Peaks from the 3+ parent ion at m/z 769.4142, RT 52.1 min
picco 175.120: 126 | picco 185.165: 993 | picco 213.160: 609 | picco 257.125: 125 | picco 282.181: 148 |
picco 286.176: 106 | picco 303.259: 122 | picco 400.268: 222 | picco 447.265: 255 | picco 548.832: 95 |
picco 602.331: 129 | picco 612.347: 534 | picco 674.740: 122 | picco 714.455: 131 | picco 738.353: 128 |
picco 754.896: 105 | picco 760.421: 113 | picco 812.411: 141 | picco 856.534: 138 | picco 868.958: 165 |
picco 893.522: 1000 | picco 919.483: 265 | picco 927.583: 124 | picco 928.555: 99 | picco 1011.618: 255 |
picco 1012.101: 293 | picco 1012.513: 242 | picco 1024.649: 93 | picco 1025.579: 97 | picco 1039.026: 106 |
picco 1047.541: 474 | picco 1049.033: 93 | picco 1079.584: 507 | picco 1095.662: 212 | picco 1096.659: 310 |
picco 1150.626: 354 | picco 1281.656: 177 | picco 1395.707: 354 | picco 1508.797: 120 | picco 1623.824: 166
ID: VLAGQTLDINMAGEPK(+56.03)PDRPK
Posterior probability: 90%
Elemental formula: C100H168N28O32S
Error: +4.7 ppm
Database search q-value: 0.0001
Order not fixed by the main ion series: V1-L2, A3-Q5, G13-E14, P15-K16, P17-D18, R19-K21
Marked peaks:
185.165	a2
213.160	b2
257.125	int(AGQ)
282.181	int(PK(+56.03))
400.268	y3
447.265	y7++
612.347	y5
754.896	y13++
812.411	y14++
868.958	y15++
893.522	y7
919.483	y16++
1025.579	b10
1039.026	y19-NH3++
1047.541	y19++
1079.584	y9
1150.626	y10
1281.656	y11
1395.707	y12
1508.797	y13
1623.824	y14

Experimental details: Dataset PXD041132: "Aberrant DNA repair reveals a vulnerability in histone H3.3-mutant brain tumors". Source species: Homo sapiens. The sample: strain: U2OS; material: cells (histone gel bands from total extract). Peptides were generated by digestion with trypsin. Instrument: Q Exactive HF; fragmentation: HCD.